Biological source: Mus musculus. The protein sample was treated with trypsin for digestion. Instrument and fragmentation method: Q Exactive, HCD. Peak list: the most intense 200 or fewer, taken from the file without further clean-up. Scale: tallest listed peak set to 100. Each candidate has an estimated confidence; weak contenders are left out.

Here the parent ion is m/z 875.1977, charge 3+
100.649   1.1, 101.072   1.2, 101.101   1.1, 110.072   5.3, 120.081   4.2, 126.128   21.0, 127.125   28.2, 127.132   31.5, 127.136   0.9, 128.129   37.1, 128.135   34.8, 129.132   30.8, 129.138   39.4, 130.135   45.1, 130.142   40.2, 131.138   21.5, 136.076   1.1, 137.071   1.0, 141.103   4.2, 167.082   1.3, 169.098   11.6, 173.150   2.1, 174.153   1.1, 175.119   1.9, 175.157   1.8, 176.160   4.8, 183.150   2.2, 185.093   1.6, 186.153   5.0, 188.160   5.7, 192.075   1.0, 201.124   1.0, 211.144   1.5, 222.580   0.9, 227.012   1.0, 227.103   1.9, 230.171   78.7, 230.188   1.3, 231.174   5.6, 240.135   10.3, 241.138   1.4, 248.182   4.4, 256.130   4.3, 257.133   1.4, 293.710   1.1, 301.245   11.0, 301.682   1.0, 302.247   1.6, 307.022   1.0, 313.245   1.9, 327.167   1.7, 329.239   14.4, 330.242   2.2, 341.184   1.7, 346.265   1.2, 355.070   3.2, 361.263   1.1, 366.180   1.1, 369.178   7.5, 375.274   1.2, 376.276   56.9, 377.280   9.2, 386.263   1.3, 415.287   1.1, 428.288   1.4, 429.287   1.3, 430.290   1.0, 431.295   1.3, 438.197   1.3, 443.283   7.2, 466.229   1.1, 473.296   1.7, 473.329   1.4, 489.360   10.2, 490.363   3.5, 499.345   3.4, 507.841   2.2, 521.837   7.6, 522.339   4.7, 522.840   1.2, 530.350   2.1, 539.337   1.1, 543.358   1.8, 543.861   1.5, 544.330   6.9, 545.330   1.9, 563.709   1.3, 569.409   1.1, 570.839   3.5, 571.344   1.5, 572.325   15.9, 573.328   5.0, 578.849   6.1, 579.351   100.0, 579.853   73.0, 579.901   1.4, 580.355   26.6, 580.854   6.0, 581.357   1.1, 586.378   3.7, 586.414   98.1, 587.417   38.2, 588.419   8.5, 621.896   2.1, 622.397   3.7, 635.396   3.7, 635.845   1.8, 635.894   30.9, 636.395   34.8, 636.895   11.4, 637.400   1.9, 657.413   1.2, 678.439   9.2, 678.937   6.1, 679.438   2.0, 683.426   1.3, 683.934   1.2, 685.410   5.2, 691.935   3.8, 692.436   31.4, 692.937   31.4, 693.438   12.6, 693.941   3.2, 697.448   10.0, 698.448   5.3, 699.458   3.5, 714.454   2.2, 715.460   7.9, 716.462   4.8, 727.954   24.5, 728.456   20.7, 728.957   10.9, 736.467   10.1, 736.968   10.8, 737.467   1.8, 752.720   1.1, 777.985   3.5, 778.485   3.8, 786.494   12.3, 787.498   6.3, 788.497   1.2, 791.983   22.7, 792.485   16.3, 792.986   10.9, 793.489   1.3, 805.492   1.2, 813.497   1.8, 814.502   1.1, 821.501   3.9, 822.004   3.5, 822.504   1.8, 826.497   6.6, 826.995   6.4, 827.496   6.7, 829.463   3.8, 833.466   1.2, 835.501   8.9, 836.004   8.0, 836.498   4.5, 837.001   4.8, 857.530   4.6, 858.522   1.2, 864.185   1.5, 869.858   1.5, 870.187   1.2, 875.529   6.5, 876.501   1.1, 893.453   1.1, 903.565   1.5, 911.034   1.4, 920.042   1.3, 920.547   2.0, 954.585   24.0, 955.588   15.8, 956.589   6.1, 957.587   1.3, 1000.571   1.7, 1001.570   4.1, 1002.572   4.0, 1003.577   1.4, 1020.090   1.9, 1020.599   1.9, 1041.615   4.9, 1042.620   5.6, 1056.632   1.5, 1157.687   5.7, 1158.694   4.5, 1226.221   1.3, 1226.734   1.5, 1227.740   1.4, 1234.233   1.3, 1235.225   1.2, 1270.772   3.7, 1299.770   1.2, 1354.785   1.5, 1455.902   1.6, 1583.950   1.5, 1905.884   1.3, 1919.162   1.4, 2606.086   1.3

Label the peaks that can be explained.
ion	m/z
y1 +K[+229.1629]	376.276
y2 +L	489.360
y3 +P	586.414
y3^2	293.710
y4 +E	715.460
y5 +A	786.494
y6 +A	857.530
y7 +P	954.585
y8 +S	1041.615
b1 +[+229.1629]-V	329.239
b2 +N	443.283
b3 +E	572.325
b4 +I	685.410
b5^2 +K[+229.1629]	521.837
b6 +D	1157.687
b6^2	579.351
b7 +I	1270.772
b7^2	635.894
b8^2 +L	692.436
b9^2 +A	727.954
b10^2 +Q	791.983
b11^2 +S	835.501
y4-18	697.448
b6-17^2	570.839
b8-18^2	683.426
b11-18^2	826.497
b13-17^2	911.034
a1	301.245
a2	415.287
a3	544.330
a4	657.413
PA-28 internal	141.103
SP-18 internal	167.082
PA internal	169.098
PL-28 internal	183.150
SP internal	185.093
PL internal	211.144
EP internal	227.103
PAA internal	240.135
SPA internal	256.130
SPAA internal	327.167
PAAE internal	369.178
PAAEP internal	466.229
K[+229.1629]D internal	473.296
IK[+229.1629]D internal	586.378
IK[+229.1629]DI internal	699.458
immonium Q	101.072
whole tag	230.171
reporter ion	126.128
reporter ion	127.125
reporter ion	127.132
reporter ion	127.136
reporter ion	128.129
reporter ion	128.135
reporter ion	129.132
reporter ion	129.138
reporter ion	130.135
reporter ion	130.142
reporter ion	131.138
whole tag+i	231.174
PAA internal+i	241.138
SPA internal+i	257.133
a1+i	302.247
b1+i	330.242
y1+i	377.280
y2+i	490.363
b5^2+i	522.339
b5^2+2i	522.840
a3+i	545.330
b6-17^2+i	571.344
b3+i	573.328
b6^2+i	579.853
b6^2+2i	580.355
b6^2+3i	580.854
y3+i	587.417
y3+2i	588.419
b7^2+i	636.395
b7^2+2i	636.895
b7^2+3i	637.400
b8-18^2+i	683.934
b8^2+i	692.937
b8^2+2i	693.438
b8^2+3i	693.941
y4-18+i	698.448
y4+i	716.462
b9^2+i	728.456
b9^2+2i	728.957
y5+i	787.498
y5+2i	788.497
b10^2+i	792.485
b10^2+2i	792.986
b10^2+3i	793.489
b11-18^2+i	826.995
b11-18^2+2i	827.496
b11^2+i	836.004
b11^2+2i	836.498
b11^2+3i	837.001
y7+i	955.588
y7+2i	956.589
y7+3i	957.587
y8+i	1042.620
b6+i	1158.694

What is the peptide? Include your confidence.
[+229.1629]-VNEIK[+229.1629]DILAQSPAAEPLK[+229.1629]
Certainty: firm, 99%